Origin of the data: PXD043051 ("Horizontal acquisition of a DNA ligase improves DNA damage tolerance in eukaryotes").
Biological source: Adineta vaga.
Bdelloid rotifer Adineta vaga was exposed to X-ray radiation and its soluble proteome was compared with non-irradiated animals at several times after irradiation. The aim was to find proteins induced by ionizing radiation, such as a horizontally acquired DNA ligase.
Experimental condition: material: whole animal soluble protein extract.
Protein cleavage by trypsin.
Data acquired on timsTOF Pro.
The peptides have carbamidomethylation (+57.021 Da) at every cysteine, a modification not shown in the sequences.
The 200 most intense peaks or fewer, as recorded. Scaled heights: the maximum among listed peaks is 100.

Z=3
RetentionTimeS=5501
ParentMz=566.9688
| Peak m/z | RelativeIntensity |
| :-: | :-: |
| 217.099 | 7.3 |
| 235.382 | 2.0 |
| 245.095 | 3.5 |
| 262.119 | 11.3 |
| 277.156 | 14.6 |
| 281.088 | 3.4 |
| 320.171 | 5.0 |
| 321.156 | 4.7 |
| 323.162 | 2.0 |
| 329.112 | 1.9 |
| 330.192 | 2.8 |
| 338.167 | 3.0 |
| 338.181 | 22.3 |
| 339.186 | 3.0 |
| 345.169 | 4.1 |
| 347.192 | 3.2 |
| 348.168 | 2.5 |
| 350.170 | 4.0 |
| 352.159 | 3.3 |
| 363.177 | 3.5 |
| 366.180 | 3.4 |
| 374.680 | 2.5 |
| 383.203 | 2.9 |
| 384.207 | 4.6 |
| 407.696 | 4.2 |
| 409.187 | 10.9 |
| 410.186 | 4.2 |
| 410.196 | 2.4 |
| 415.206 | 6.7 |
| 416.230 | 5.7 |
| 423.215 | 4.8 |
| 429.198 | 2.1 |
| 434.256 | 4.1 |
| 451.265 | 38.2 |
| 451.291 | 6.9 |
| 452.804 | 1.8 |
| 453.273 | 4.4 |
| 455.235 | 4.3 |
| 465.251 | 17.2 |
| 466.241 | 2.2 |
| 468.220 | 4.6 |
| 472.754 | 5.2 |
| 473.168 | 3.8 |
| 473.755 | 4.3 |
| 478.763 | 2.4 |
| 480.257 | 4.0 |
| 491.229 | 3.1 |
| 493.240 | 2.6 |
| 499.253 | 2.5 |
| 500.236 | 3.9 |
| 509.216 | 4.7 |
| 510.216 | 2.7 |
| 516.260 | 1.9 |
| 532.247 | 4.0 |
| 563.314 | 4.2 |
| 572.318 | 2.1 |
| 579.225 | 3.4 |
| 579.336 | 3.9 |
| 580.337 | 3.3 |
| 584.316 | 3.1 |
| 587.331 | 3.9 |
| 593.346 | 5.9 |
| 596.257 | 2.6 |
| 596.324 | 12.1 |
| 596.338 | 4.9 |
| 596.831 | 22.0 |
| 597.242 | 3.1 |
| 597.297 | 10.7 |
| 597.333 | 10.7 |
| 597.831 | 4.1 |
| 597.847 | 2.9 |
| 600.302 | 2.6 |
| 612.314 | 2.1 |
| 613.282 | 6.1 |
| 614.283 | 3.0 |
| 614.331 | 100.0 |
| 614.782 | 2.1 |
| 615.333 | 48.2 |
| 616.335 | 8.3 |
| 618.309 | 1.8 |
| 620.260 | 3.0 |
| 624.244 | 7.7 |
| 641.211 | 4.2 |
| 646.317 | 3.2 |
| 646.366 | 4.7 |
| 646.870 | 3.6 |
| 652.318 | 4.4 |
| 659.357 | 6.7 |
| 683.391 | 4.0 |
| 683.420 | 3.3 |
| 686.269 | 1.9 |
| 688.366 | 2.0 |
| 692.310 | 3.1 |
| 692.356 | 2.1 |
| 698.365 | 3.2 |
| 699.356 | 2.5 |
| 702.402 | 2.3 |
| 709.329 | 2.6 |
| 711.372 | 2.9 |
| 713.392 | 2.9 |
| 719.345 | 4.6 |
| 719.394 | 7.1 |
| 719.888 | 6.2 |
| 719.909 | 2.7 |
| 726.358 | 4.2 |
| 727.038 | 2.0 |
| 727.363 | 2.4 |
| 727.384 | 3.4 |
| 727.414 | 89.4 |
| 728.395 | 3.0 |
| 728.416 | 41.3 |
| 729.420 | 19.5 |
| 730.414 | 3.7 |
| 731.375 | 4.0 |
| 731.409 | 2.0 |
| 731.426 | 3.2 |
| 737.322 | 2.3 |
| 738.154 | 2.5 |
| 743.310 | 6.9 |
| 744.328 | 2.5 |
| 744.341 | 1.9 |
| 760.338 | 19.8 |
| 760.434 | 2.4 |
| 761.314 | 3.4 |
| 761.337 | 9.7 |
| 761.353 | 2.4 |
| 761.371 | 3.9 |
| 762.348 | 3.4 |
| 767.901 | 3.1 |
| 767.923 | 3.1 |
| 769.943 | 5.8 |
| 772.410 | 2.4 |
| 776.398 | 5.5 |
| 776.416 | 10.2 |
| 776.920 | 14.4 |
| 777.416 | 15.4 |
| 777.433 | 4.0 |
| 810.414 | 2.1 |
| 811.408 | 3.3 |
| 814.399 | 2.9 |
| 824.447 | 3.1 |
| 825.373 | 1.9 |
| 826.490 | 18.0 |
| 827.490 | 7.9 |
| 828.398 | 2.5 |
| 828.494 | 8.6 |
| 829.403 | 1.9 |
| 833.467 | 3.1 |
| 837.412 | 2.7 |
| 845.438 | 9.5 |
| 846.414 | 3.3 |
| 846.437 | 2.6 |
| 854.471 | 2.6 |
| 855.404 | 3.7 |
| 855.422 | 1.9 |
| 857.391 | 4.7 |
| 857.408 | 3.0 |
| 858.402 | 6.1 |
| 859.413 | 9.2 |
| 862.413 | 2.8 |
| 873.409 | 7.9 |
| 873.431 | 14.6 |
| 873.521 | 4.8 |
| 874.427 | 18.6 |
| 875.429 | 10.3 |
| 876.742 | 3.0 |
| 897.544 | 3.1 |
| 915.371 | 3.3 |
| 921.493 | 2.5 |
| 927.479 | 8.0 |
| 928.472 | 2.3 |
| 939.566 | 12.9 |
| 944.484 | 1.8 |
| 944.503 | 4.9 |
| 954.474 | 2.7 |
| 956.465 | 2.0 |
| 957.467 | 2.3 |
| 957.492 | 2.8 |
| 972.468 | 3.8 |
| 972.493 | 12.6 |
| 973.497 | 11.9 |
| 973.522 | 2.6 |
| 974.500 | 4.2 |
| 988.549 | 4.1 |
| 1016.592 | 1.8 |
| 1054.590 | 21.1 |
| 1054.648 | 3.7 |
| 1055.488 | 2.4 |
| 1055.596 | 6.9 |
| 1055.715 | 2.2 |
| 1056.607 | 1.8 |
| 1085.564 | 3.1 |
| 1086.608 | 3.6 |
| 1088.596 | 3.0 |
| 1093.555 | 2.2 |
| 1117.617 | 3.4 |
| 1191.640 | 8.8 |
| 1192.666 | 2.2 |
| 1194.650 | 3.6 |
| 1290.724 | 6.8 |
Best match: FNFVHDLVLYLYR
Assignment confidence: almost certain, 99%
Alternative assignments: none found
Modified residues: none | Molecular formula: C84H119N19O19 | Calculated monoisotopic mass: 1697.8930 Da | Error: -4.9 ppm | Explained intensity: 54% | Backbone bonds with an ion: 11 of 12 | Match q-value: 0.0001
Peak labels: b2-NH3 (245.095) | b2 (262.119) | int(LY) (277.156) | y2-H2O (320.171) | y2-NH3 (321.156) | b5++ (323.162) | y2 (338.181) | y2 iso1 (339.186) | int(VHD) (352.159) | int(HDL) (366.180) | b3 (409.187) | b3 iso1 (410.186) | y3 (451.265) | b4-NH3 (491.229) | y9-H2O++ (587.331) | y9++ (596.324) | y4-NH3 (597.297) | y4 (614.331) | y4 iso1 (615.333) | y4 iso2 (616.335) | y11++ (719.394) | y5 (727.414) | y5 iso1 (728.416) | y5 iso2 (729.420) | b6-NH3 (743.310) | b6 (760.338) | b6 iso1 (761.337) | b6 iso2 (762.348) | y12-NH3++ (767.901) | y12++ (776.416) | y12++ iso1 (776.920) | y12++ iso2 (777.416) | y6 (826.490) | y6 iso1 (827.490) | b7-H2O (855.404) | b7 (873.431) | y7 (939.566) | a8 (944.503) | b8-H2O (954.474) | b8 (972.493) | b8 iso1 (973.497) | b8 iso2 (974.500) | y8 (1054.590) | y8 iso1 (1055.596) | y8 iso2 (1056.607) | b9 (1085.564) | y9 (1191.640) | y10 (1290.724)